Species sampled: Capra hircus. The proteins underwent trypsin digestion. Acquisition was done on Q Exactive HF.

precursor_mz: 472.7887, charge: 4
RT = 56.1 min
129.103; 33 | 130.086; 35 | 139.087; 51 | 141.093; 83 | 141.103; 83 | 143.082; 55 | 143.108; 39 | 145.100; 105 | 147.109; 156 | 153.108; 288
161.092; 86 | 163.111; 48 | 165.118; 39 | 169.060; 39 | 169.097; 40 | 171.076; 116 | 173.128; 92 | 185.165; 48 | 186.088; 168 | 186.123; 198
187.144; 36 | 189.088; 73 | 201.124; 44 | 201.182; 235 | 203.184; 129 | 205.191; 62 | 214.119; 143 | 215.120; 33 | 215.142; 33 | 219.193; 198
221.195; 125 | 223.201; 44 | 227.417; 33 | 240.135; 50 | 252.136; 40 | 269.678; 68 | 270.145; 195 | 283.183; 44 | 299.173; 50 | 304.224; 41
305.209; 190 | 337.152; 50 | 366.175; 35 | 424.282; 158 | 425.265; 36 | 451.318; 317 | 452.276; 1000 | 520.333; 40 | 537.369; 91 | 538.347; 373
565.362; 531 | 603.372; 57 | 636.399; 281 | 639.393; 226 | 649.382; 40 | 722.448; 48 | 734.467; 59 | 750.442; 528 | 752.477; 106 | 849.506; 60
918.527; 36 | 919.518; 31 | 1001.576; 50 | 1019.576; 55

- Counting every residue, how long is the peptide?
  12 residues in total.

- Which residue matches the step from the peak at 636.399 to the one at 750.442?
  Spacing 114.043 -> asparagine (N), residue mass 114.043.

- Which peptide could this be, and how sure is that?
  [+304.2054]-FLANVSTVLTSK[+304.2054] [0.99]

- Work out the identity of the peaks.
  161.092	internal-ST-CO
171.076	internal-ST-H2O
173.128	internal-TV-CO
186.088	internal-AN
186.123	internal-NV-CO
189.088	internal-ST
201.124	internal-TV
214.119	internal-NV
269.678	y2^2
305.209	intact tag
424.282	a1
451.318	y1
452.276	b1
520.333	y2-H2O
537.369	a2
538.347	y2
565.362	b2
636.399	b3
639.393	y3
722.448	a4
734.467	y4-H2O
750.442	b4
752.477	y4
849.506	b5
918.527	b6-H2O
919.518	b6-NH3
1019.576	b7-H2O

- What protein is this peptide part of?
  Hemoglobin subunit alpha-1 (HBA1, P0CH25), residues 129 to 140 (shared; other genes: 6).

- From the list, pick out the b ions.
  b1, b2, b3, b4 and b5.

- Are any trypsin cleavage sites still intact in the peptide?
  None present.